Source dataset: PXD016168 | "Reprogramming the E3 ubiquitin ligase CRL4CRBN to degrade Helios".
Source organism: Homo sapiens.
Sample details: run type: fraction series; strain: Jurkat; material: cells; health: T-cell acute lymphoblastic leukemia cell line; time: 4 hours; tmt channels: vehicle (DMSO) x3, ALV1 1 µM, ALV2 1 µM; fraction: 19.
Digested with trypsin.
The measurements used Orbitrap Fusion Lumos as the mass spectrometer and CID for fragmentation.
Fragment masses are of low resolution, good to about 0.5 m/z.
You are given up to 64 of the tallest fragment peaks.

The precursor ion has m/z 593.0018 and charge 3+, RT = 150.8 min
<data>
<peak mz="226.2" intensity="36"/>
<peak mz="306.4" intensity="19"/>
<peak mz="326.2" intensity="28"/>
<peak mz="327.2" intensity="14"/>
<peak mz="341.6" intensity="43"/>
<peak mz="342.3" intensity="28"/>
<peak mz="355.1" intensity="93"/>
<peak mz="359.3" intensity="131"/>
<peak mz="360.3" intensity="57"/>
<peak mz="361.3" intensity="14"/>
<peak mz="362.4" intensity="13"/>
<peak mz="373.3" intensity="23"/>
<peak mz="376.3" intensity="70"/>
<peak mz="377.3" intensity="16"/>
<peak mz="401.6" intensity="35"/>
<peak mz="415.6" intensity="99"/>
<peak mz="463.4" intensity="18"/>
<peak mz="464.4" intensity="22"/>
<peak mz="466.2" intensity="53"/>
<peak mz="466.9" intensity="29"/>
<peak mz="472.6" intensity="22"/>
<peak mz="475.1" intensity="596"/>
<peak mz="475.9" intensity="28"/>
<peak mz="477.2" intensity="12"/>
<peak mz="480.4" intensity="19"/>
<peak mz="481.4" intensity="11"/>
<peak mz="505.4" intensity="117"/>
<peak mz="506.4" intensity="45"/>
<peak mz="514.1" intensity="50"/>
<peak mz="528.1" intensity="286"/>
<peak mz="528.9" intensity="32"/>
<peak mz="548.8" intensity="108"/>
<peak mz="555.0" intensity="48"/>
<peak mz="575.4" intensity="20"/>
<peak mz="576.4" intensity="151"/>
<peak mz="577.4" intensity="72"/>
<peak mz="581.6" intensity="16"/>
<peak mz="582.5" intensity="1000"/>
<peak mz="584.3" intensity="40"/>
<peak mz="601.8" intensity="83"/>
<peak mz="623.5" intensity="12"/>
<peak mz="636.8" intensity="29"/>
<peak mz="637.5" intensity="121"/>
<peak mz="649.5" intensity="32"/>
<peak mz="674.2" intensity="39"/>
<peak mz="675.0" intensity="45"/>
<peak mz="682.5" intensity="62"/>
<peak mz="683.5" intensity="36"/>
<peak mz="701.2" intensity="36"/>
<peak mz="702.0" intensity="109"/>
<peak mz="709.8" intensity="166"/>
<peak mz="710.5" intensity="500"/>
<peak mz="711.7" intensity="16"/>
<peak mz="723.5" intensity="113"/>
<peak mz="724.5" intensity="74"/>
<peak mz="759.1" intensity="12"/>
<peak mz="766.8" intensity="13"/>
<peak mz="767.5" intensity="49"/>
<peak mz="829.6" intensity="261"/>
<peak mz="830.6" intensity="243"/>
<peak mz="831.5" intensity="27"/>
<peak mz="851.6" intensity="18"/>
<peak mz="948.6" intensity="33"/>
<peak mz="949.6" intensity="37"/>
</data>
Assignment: [+229.1629]-LHMAFPQFAEK[+229.1629] 99%
Calculated mass: 1775.9798 Da
Precursor error: +2.1 ppm
Cleavages seen: 8 of 10
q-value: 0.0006
Taxon: Homo sapiens
Residues the ladder does not order: L1-H2, M3-A4
Assigned peaks:
| m/z | ion |
|---|---|
| 359.3 | y1-NH3 |
| 376.3 | y1 |
| 377.3 | y1 M+1 |
| 415.6 | b5 2+ |
| 475.1 | y6 2+ |
| 505.4 | y2 |
| 506.4 | y2 M+1 |
| 528.1 | b7 2+ |
| 548.8 | y7 2+ |
| 576.4 | y3 |
| 577.4 | y3 M+1 |
| 649.5 | y9 2+ |
| 682.5 | b4 |
| 683.5 | b4 M+1 |
| 723.5 | y4 |
| 829.6 | b5 |
| 851.6 | y5 |
| 948.6 | y6 |